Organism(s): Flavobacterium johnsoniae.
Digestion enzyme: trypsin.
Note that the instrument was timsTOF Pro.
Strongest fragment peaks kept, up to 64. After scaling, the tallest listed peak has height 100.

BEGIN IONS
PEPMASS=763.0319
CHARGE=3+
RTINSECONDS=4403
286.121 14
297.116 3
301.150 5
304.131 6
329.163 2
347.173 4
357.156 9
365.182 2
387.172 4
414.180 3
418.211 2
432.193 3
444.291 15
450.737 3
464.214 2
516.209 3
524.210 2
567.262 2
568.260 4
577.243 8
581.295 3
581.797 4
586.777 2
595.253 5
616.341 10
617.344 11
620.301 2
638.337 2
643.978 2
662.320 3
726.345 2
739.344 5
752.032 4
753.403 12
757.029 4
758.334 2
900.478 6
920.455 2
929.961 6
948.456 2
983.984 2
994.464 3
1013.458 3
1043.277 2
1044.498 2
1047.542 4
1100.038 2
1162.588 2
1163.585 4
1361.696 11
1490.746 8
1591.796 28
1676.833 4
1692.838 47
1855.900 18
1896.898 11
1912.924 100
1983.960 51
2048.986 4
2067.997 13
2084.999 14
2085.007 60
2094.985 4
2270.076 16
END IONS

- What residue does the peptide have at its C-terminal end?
  Arginine, i.e. R.

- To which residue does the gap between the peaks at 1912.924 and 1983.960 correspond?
  A difference of 71.036 is observed; it matches alanine (A), residue mass 71.037.

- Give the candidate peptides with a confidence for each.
  AMTAGYTTESLNFFHGDLGVR
Posterior probability: 99%

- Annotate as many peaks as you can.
  286.121 = b3-H2O; 304.131 = b3; 357.156 = b4-H2O; 414.180 = b5-H2O; 432.193 = b5; 444.291 = y4; 450.737 = y8^2+; 567.262 = a6; 577.243 = b6-H2O; 581.295 = y10^2+; 595.253 = b6; 616.341 = y6; 753.403 = y7; 757.029 = p-H2O^3+; 900.478 = y8; 948.456 = y17-NH3^2+; 983.984 = y18-NH3^2+; 1047.542 = y9; 1361.696 = y12; 1490.746 = y13; 1591.796 = y14; 1692.838 = y15; 1855.900 = y16; 1912.924 = y17; 1983.960 = y18; 2067.997 = y19-NH3; 2085.007 = y19; 2094.985 = b20-H2O